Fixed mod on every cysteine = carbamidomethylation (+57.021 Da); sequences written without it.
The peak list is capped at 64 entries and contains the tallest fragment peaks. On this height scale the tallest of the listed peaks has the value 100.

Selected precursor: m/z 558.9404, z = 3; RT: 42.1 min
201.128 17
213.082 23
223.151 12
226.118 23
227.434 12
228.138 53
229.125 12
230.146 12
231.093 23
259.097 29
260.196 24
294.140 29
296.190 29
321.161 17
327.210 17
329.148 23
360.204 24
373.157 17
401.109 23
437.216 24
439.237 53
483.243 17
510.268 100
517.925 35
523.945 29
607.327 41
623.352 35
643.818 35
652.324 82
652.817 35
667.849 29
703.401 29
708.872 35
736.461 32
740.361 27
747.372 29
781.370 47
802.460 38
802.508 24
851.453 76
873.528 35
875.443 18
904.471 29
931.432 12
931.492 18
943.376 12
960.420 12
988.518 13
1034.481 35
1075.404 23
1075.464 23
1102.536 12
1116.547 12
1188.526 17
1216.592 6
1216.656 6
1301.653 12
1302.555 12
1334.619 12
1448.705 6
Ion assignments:
y3 +TYR 439.24
y4 +A 510.27
y5 +I 623.35
y7 +DL 851.45
y8 +H 988.52
y10 +NN 1216.59
y11++ +S 652.32
y12++ +I 708.87
b2 +EE 259.10
y2-NH3 321.16
y6-NH3++ 360.20
y11-NH3++ 643.82
a2 231.09
Sequence: EEISNNHDLIATYR
Probability correct: 99%
Calculated mass: 1673.8009 Da
Mass error: -0.9 ppm
Bonds covered: 8 of 13
Precursor neutral mass: 1673.799 Da
Stretches of unproven order: D8-L9, T12-R14

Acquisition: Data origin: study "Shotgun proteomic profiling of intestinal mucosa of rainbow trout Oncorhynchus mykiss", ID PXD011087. In terms of species, the sample is from Oncorhynchus mykiss. Sample details: material: posterior intestinal mucosa; treatment: Yersinia ruckeri biotype 1 (CSF007-82) bath exposure; time: 3 days post exposure; extract: FASP tryptic digest. Protease for the digest: trypsin. For these measurements the instrument was TripleTOF 5600.